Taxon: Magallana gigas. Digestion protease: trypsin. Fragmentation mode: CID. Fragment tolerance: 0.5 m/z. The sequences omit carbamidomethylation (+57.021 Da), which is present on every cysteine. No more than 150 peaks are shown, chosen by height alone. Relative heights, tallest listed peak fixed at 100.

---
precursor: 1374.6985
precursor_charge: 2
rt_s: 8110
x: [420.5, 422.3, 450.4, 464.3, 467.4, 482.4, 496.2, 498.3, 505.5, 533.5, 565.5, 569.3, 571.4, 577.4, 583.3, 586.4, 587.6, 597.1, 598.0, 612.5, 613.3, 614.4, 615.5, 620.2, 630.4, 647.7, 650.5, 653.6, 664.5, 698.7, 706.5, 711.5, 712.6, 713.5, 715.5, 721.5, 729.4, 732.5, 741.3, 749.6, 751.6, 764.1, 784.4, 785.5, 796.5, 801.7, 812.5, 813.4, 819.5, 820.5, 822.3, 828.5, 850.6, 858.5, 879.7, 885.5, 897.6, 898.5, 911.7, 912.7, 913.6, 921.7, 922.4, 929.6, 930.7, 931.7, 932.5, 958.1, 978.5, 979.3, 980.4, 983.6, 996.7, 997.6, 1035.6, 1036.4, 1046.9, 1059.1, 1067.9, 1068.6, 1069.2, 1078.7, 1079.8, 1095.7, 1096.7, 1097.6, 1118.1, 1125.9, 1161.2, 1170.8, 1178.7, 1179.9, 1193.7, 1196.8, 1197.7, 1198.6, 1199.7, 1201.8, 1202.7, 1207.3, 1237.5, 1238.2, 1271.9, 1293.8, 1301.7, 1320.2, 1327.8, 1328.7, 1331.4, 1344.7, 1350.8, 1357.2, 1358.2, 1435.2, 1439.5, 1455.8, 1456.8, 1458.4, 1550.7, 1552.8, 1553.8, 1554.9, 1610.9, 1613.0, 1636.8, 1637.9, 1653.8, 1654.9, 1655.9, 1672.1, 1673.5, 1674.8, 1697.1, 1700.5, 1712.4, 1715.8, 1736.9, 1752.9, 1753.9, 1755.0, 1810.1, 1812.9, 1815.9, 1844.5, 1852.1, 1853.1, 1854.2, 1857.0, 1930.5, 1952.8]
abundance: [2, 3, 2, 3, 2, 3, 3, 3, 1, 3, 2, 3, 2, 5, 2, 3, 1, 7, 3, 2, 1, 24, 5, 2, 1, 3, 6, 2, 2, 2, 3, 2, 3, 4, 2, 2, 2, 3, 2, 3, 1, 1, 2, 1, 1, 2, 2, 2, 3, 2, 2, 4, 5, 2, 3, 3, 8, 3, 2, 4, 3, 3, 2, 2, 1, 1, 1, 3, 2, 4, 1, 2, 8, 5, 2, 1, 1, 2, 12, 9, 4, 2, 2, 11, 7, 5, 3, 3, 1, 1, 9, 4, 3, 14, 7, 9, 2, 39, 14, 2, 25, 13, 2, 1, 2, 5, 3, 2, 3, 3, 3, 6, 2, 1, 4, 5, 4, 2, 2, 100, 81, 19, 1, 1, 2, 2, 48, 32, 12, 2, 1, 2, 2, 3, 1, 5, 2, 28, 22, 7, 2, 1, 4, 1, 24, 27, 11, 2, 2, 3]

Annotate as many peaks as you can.
| m/z | ion |
|---|---|
| 464.3 | y4+ |
| 577.4 | y5+ +L |
| 706.5 | y6+ +E |
| 819.5 | y7+ +I |
| 1035.6 | y9+ +TD |
| 1198.6 | y10+ +Y |
| 1455.8 | y13+ +GAE |
| 1552.8 | y14+ +P |
| 1653.8 | y15+ +T |
| 1752.9 | y16+ +V |
| 1852.1 | y17+ +V |
| 1201.8 | y23++ |
| 1237.5 | y24++ +A |
| 614.4 | b6+ |
| 897.6 | b9+ +PSV |
| 996.7 | b10+ +V |
| 1095.7 | b11+ +V |
| 1196.8 | b12+ +T |
| 1350.8 | b14+ +PG |
| 498.3 | b5-NH3+ |
| 879.7 | b9-H2O+ |
| 1178.7 | b12-H2O+ |
| 586.4 | a6+ |
| 1067.9 | y20++ or a11+ |
| 615.5 | b6+ 13C |
| 820.5 | y7+ 13C |
| 898.5 | b9+ 13C |
| 997.6 | b10+ 13C |
| 1036.4 | y9+ 13C |
| 1096.7 | b11+ 13C |
| 1197.7 | b12+ 13C |
| 1199.7 | y10+ 13C |
| 1456.8 | y13+ 13C |
| 1553.8 | y14+ 13C |
| 1654.9 | y15+ 13C |
| 1753.9 | y16+ 13C |
| 1853.1 | y17+ 13C |

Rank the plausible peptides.
FQAPAVPSVVVTPGAEYTDIELTGMR
ID confidence: confident
Lower-ranked matches: none

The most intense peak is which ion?
The ion y14+ gives the peak at m/z 1552.8; it corresponds to the last 14 residues (PGAEYTDIELTGMR), charge 1+.

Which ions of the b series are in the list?
b6, b9, b10, b11, b12 and b14.

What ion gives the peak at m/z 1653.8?
m/z 1653.8 is identified as y15+, representing the last 15 residues (TPGAEYTDIELTGMR), charge 1+.